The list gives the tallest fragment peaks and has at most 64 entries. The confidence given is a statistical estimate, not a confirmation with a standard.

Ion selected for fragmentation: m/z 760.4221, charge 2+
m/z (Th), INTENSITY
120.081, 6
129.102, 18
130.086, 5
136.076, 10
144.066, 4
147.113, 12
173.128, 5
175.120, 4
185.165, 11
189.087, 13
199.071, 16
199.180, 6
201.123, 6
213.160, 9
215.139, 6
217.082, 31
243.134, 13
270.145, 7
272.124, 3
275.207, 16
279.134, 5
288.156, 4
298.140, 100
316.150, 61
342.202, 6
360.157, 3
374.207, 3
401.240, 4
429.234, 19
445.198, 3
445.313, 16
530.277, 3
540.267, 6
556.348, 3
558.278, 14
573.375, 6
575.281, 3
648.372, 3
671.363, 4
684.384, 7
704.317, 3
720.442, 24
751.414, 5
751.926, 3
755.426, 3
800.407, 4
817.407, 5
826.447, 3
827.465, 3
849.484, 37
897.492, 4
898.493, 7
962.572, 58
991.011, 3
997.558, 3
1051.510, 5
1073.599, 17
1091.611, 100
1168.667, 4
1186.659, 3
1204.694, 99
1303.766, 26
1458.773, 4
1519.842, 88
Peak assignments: y1 +K (147.113) | y2 +K (275.207) | y4 +GI (445.313) | y5 +Q (573.375) | y6 +F (720.442) | y7 +E (849.484) | y8 +L (962.572) | y9 +E (1091.611) | y10 +I (1204.694) | y11 +V (1303.766) | b2 +DT (217.082) | b3 +V (316.150) | b4 +I (429.234) | b5 +E (558.278) | b6 +L (671.363) | b7 +E (800.407) | y1-H2O (129.102) | y1-NH3 (130.086) | y5-NH3 (556.348) | y9-H2O (1073.599) | b2-H2O (199.071) | b3-H2O (298.140) | b5-H2O (540.267) | a2 (189.087) | a3 (288.156) | a4 (401.240) | prec-H2O(2+) (751.414) | prec (1519.842) | int. TV-CO (173.128) | int. VI-CO (185.165) | int. TV (201.123) | int. VI (213.160) | int. IE-CO (215.139) | int. IE (243.134) | int. VIE (342.202) | Imm-F (120.081)
Sequence: DTVIELEFQGIKK [99%]
PTMs: none
Calculated monoisotopic mass: 1518.8294 Da
Mass error: +0.2 ppm
Explained intensity: 88%
Cleavages seen: 10 of 12
Observed mass: 1518.830 Da
Stretches of unproven order: D1-T2, G10-I11

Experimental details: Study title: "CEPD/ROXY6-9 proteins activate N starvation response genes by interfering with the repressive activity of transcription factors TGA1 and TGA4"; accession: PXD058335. Sample species: Arabidopsis thaliana. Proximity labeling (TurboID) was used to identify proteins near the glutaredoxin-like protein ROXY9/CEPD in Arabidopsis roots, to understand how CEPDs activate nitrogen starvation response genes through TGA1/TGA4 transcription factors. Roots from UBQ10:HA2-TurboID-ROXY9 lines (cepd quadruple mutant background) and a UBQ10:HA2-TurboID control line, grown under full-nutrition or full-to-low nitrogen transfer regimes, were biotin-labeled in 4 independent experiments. Sample details: strain: Col-0; material: root; treatment: biotin 150 µM, 1 h; extract: streptavidin pull-down of biotinylated proteins. Peptides were generated by digestion with trypsin. Data were collected on Q Exactive HF. Multiply charged fragments may be listed at their singly charged m/z, since the data were charge-deconvoluted.